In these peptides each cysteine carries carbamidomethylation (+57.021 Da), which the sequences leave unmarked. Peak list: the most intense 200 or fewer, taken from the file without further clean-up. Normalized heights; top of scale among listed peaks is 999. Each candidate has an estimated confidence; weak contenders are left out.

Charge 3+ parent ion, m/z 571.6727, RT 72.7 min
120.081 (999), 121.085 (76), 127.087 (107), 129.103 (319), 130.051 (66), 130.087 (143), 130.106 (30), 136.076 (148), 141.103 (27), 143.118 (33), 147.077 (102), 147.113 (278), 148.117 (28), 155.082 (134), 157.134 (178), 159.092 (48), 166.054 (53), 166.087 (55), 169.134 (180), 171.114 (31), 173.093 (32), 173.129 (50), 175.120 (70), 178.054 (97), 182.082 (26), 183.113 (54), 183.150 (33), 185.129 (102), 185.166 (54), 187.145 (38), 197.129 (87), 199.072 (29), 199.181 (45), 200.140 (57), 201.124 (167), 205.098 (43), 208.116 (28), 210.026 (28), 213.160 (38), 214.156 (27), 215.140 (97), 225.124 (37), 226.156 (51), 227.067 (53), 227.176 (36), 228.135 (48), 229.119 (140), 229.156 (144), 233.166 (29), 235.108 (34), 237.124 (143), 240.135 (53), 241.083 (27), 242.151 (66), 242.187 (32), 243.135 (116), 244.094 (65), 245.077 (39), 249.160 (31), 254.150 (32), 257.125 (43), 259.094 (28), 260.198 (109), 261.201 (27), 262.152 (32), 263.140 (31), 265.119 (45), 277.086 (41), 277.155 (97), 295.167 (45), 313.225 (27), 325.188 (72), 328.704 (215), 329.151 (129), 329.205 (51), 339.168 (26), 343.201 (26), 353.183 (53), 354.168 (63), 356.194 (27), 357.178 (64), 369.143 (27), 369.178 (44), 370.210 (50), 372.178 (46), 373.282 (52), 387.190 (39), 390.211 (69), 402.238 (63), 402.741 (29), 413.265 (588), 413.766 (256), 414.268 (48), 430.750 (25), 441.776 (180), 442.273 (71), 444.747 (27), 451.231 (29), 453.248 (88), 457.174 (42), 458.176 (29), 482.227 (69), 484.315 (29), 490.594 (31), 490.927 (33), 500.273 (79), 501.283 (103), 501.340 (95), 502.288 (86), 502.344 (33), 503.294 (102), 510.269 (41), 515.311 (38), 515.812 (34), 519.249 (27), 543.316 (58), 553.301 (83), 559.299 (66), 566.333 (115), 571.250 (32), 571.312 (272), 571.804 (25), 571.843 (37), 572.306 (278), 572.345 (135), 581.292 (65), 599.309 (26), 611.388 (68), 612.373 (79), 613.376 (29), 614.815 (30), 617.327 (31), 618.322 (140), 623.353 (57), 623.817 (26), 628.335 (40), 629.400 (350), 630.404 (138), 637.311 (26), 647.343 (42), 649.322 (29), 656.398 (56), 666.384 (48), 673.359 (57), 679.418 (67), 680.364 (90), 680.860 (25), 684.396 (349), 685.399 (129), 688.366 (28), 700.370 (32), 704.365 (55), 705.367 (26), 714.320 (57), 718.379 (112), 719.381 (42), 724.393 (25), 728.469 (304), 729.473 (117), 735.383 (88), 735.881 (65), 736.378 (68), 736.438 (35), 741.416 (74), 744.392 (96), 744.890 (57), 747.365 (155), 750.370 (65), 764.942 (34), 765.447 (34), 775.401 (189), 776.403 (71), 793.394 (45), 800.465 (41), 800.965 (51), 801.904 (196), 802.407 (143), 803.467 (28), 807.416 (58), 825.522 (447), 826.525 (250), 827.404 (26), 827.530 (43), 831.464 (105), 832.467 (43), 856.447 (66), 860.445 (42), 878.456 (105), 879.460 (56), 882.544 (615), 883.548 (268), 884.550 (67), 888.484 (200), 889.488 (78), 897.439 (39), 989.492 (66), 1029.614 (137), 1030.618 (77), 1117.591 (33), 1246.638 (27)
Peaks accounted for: 147.113 y1, 260.198 y2, 373.282 y3, 187.145 y3++, 501.340 y4, 629.400 y5, 728.469 y6, 825.522 y7, 413.265 y7++, 882.544 y8, 441.776 y8++, 1029.614 y9, 515.311 y9++, 764.942 y13++, 800.465 y14++, 185.129 b2, 313.225 b3, 684.396 b6, 831.464 b7, 888.484 b8, 444.747 b8++, 129.103 y1-H2O, 130.087 y1-NH3, 242.187 y2-H2O, 484.315 y4-NH3, 612.373 y5-NH3, 553.301 b5-H2O, 277.155 b5-H2O++, 666.384 b6-H2O, 157.134 a2, 656.398 a6, 803.467 a7, 127.087 GP-CO internal, 155.082 GP internal, 169.134 PV-CO internal, 197.129 PV internal, 199.181 II-CO internal, 200.140 AK internal, 205.098 FG internal, 214.156 QI-CO internal, 215.140 EI-CO internal, 225.124 EI-H2O internal, 227.176 II internal, 228.135 VQ internal, 241.083 EE-H2O internal, 242.151 QI internal, 243.135 EI internal, 254.150 GPV internal, 257.125 QQ internal, 259.094 EE internal, 325.188 PVQ internal, 354.168 EEI-H2O internal, 356.194 VQQ internal, 369.178 KEE-H2O internal, 370.210 QQI internal, 372.178 EEI internal, 387.190 KEE internal, 453.248 PVQQ internal, 500.273 KEEI internal, 519.249 EEIF internal, 566.333 PVQQI internal, 679.418 PVQQII internal, 120.081 immonium F, 121.085 immonium F 13C, 130.106 y1-H2O 13C, 148.117 y1 13C, 261.201 y2 13C, 413.766 y7++ 13C, 414.268 y7++ 13C2, 442.273 y8++ 13C, 502.344 y4 13C, 515.812 y9++ 13C, 613.376 y5-NH3 13C, 630.404 y5 13C, 685.399 b6 13C, 729.473 y6 13C, 765.447 y13++ 13C, 800.965 y14++ 13C, 826.525 y7 13C, 827.530 y7 13C2, 832.467 b7 13C, 883.548 y8 13C, 884.550 y8 13C2, 889.488 b8 13C, 1030.618 y9 13C
Peptide: IAKEEIFGPVQQIIK
P(correct): 99%
Next best: nothing close
Theoretical neutral mass: 1711.9873 Da | Precursor error: +5.3 ppm | Bonds covered: 12 of 14 | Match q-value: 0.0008 | Order not fixed by the main ion series: E4-I6

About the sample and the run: Digestion enzyme: trypsin. Note that the data were acquired on Q Exactive with HCD fragmentation.